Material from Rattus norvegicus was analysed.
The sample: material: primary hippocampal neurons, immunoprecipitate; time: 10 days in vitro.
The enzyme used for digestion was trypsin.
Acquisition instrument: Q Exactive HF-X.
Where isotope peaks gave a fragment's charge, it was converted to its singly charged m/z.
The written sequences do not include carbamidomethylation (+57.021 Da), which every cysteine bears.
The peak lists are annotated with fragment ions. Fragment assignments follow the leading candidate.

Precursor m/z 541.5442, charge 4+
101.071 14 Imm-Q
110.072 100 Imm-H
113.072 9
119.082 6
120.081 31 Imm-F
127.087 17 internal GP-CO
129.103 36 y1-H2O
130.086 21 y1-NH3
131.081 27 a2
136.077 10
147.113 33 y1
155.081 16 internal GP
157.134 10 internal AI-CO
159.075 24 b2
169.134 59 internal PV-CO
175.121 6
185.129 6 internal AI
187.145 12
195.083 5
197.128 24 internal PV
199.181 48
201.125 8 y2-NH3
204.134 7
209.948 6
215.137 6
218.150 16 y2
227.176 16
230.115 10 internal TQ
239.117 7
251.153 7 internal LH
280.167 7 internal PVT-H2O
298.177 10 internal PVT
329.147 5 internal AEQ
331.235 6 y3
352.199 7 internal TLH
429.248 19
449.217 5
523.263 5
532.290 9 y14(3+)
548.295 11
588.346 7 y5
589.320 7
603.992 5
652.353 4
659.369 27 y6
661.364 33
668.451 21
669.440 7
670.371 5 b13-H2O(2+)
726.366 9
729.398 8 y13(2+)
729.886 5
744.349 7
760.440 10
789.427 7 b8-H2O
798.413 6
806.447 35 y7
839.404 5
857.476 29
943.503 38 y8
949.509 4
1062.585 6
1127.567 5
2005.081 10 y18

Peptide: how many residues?
Number of residues: 20.

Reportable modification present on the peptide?
None.

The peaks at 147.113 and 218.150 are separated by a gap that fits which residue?
Delta = 71.037; match: alanine (A) (residue mass 71.037).

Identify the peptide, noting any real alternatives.
TGPVTLHTQTAIHFAEQLAK, probability 99%

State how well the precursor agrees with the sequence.
The calculated m/z is 541.5444, so the error is -0.3 ppm.

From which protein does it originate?
RNA 3'-terminal phosphate cyclase (Rtca, A0A8I6AF49), residues 314 to 333.